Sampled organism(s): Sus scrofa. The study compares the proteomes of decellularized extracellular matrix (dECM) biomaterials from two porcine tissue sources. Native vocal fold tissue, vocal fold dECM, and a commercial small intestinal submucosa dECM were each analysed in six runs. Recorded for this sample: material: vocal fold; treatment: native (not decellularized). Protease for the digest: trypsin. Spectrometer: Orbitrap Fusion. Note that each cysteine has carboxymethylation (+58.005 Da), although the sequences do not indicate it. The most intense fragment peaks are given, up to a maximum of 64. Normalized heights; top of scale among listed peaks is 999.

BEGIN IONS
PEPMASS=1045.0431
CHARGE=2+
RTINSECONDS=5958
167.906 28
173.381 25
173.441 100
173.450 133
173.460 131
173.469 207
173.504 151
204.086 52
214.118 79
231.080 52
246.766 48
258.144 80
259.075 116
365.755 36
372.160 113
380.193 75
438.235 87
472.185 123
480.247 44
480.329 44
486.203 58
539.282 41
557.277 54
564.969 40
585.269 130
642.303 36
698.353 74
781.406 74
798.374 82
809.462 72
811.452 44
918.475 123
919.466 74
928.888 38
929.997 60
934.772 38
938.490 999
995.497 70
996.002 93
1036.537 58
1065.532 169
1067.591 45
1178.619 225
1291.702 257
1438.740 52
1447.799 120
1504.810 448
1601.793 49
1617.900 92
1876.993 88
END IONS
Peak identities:
  438.235 y3
  781.406 y6
  918.475 y7
  1065.532 y8
  1178.619 y9
  1291.702 y10
  1447.799 y12
  1504.810 y13
  1617.900 y14
  809.462 y14(2+)
  938.490 y16(2+)
  995.497 y17(2+)
  214.118 b2
  472.185 b4
  585.269 b5
  798.374 b8
  258.144 y2-NH3
  557.277 a5
  1036.537 precursor-NH3(2+)
  231.080 int. PC-CO
  259.075 int. PC
  372.160 int. PCI
  486.203 int. NPCI
  996.002 y17(2+) isotope
Best candidate: VNPCIGGVILFHETLYQK (near certain, 98%)
Formula: C96H149N23O27S; Theoretical neutral mass: 2088.0714 Da; Precursor error: +0.1 ppm; Explained intensity: 68%; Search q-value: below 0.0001; Observed mass: 2088.072 Da; Order not fixed by the main ion series: P3-C4, G7-V8, E13-L15, Y16-K18